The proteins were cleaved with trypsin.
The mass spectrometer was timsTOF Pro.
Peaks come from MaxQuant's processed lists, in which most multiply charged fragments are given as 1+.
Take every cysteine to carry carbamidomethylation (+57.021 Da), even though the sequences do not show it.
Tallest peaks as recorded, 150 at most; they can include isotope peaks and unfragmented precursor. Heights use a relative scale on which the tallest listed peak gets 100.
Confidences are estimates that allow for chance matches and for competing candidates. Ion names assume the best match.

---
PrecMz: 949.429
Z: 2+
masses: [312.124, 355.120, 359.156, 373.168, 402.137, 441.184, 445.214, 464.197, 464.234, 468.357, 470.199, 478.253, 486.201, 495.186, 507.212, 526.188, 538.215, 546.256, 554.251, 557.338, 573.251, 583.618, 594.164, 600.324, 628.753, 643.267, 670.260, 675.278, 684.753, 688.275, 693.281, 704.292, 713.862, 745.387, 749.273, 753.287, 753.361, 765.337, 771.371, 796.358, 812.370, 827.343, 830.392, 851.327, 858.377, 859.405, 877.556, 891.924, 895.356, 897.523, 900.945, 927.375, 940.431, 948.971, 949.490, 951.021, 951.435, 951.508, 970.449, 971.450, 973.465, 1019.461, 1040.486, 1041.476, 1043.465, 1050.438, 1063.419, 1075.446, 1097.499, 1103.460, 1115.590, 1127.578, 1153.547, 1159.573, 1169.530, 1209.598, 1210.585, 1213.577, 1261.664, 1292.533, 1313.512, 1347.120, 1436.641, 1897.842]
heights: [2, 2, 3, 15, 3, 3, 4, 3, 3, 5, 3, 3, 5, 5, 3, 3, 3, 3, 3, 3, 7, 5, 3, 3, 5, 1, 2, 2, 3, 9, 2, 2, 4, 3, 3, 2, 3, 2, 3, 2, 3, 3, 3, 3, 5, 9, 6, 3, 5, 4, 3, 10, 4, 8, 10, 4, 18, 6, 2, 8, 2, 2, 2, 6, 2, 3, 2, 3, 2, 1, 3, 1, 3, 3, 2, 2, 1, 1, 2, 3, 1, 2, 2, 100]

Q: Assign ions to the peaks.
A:
693.281 → y6+
927.375 → y8+ +AY
464.197 → y8++
1040.486 → y9+ +I
1153.547 → y10+ +I
1210.585 → y11+ +G
891.924 → y16++
373.168 → b3+ +DKE
573.251 → b5+ +AE
688.275 → b6+ +D
858.377 → b8+ +GI
971.450 → b9+ +I
675.278 → y6-H2O+
1436.641 → y13-H2O+
670.260 → b6-H2O+
940.431 → precursor-H2O++
1897.842 → precursor+

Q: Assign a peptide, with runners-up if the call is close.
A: DKEAEDGIIAYDDCGVK 99%

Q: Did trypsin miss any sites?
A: missed=1; after K2.

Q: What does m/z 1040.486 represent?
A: What appears at m/z 1040.486 is y9+, namely the last 9 residues (IAYDDCGVK), charge 1+.